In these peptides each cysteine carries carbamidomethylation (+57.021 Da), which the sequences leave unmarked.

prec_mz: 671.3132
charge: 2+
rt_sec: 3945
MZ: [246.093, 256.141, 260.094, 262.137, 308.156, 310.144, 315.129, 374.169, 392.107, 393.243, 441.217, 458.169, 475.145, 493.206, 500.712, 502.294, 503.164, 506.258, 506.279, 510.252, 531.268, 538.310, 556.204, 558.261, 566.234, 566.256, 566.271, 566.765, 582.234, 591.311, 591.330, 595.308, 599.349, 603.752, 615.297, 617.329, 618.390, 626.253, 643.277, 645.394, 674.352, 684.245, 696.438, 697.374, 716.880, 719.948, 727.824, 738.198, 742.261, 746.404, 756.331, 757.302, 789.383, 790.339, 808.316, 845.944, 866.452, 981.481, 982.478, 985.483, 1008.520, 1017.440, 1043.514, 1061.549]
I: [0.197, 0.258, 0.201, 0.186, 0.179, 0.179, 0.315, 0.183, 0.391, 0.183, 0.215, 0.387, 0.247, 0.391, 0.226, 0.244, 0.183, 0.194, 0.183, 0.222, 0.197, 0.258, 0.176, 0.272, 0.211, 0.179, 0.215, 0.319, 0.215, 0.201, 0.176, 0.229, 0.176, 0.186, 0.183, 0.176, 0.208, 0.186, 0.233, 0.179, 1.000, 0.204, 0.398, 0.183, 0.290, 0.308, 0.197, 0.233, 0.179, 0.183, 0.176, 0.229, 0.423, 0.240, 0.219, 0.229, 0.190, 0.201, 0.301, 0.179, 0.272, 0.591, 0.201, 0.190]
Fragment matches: 308.156: b3, 506.258: y4, 566.256: y10++, 674.352: y6, 789.383: y7, 1017.440: y9-NH3
Rank 1: [Gln->pyro-Glu]-QVPNMDPAMVEK
Probability correct: 0.90
Next best: none found
PTMs: cyclisation to pyroglutamate on the N-terminus; Chemical formula: C57H92N14O19S2; Theoretical neutral mass: 1340.6105 Da; Cleavages seen: 5 of 11; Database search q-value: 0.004; Precursor neutral mass: 1340.612 Da; Order not fixed by the main ion series: Q1-V2, N4-M5, P7-A8, M9-K12

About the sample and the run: The proteins underwent trypsin digestion. For these measurements the instrument was timsTOF Pro.